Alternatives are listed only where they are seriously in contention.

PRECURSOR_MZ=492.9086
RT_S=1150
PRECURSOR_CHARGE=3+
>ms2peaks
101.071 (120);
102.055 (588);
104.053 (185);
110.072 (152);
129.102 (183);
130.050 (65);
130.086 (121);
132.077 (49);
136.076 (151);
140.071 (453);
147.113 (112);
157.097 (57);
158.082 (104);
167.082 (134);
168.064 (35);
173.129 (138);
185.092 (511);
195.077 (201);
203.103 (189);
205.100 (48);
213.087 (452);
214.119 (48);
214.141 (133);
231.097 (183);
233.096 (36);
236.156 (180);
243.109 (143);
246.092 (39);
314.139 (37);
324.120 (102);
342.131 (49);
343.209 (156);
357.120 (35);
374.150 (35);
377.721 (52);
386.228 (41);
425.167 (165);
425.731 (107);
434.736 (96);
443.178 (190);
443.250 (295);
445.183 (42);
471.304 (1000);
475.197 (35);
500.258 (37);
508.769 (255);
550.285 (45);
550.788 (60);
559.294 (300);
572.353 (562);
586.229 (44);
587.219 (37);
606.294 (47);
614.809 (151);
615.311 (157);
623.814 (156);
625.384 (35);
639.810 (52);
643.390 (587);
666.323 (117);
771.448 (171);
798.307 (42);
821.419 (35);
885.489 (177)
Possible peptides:
  ETETMNQATPARK (0.99)
PTMs: none; Molecular formula: C59H101N19O23S; Explained intensity: 68%; Backbone bonds with an ion: 9 of 12; Measured neutral mass: 1475.704 Da
Assignments: imm Q = 101.071 | a1+ = 102.055 | imm M = 104.053 | y1-H2O+ = 129.102 | y1-NH3+ = 130.086 | y1+ = 147.113 | a2+ = 203.103 | TM-CO internal = 205.100 | b2-H2O+ = 213.087 | b2+ = 231.097 | TM internal = 233.096 | y4++ = 236.156 | NQ internal = 243.109 | MN internal = 246.092 | b3-H2O+ = 342.131 | MNQ internal = 374.150 | y7++ = 386.228 | y8-NH3++ = 434.736 | b4-H2O+ = 443.178 | y8++ = 443.250 | y4+ = 471.304 | TMNQ internal = 475.197 | y9-NH3++ = 500.258 | y9++ = 508.769 | y10-H2O++ = 550.285 | y10-H2O++ isotope = 550.788 | y10++ = 559.294 | y5+ = 572.353 | y11-H2O++ = 614.809 | y11-H2O++ isotope = 615.311 | y11++ = 623.814 | y6-H2O+ = 625.384 | y6+ = 643.390 | y7+ = 771.448 | y8+ = 885.489

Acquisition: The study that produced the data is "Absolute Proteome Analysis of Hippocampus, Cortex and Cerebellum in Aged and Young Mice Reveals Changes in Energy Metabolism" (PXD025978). Sample origin: Mus musculus. Conditions of this sample: strain: C57BL/10J; extract: SDS lysate, MED FASP LysC and trypsin digest. Cleavage enzyme: trypsin. MS2 spectra: HCD, acquired on Q Exactive HF.